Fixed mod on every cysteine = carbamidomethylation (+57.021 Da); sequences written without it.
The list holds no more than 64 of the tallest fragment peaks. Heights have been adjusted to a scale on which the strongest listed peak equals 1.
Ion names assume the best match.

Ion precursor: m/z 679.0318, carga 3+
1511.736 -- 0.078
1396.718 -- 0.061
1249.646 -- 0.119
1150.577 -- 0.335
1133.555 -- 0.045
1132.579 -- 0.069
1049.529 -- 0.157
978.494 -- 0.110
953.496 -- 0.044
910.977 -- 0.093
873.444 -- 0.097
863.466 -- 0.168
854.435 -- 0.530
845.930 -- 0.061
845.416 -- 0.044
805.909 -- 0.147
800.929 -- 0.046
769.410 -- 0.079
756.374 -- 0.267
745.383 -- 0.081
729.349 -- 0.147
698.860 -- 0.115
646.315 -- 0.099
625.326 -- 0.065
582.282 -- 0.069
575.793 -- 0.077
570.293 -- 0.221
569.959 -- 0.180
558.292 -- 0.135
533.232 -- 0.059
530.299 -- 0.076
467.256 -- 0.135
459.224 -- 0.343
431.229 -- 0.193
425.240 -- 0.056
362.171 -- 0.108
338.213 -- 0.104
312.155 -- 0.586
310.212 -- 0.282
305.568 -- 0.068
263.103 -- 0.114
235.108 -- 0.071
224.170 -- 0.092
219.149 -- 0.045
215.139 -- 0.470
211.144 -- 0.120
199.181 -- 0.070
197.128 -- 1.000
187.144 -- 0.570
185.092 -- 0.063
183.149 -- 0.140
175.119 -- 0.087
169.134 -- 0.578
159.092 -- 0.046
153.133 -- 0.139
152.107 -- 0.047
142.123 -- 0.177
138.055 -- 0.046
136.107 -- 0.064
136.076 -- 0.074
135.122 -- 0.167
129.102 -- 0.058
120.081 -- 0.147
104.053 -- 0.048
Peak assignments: y1 +K[+6.0201] = 153.133, y2 +A = 224.170, y3 +N = 338.213, y4 +E = 467.256, y5 +D = 582.282, y6 +F = 729.349, y7 +K[+6.0201] = 863.466, y8 +D = 978.494, y9 +A = 1049.529, y10 +T = 1150.577, y10++ = 575.793, y11 +V = 1249.646, y11++ = 625.326, y12 +F = 1396.718, y12++ = 698.860, y13 +D = 1511.736, y13++ = 756.374, y14++ +V = 805.909, y15++ +P = 854.435, y15+++ = 569.959, y16++ +L = 910.977, b2 +IT = 215.139, y1-H2O = 135.122, y1-NH3 = 136.107, y10-NH3 = 1133.555, y15-NH3++ = 845.930, b2-H2O = 197.128, b3-H2O = 310.212, a2 = 187.144, LP-CO internal = 183.149, LP internal = 211.144, DF-CO internal = 235.108, DF internal = 263.103, PVD internal = 312.155, VDF internal = 362.171, LPVD internal = 425.240, PVDF internal = 459.224, PVDFV internal = 558.292, immonium F = 120.081, y15+++ isotope = 570.293
Putative peptide: ITLPVDFVTADK[+6.0201]FDENAK[+6.0201]
Confidence: 99%
Mods: a heavy SILAC label on K12 and a heavy SILAC label on K18 | Monoisotopic mass: 2034.0712 Da | Share of listed intensity explained: 77% | Backbone bonds with an ion: 16 of 17 | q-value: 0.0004 | Source protein: Phosphoglycerate kinase 1 (Pgk1, P09411) | Taxon: Mus musculus | Precursor neutral mass: 2034.074 Da | Residues whose order the peaks leave open: I1-T2

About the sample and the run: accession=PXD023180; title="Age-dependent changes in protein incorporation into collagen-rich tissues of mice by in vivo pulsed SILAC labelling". Sampled organism(s): Mus musculus. Sample details: treatment: pulsed SILAC heavy lysine diet. Protease: trypsin. Note that fragmentation was by HCD.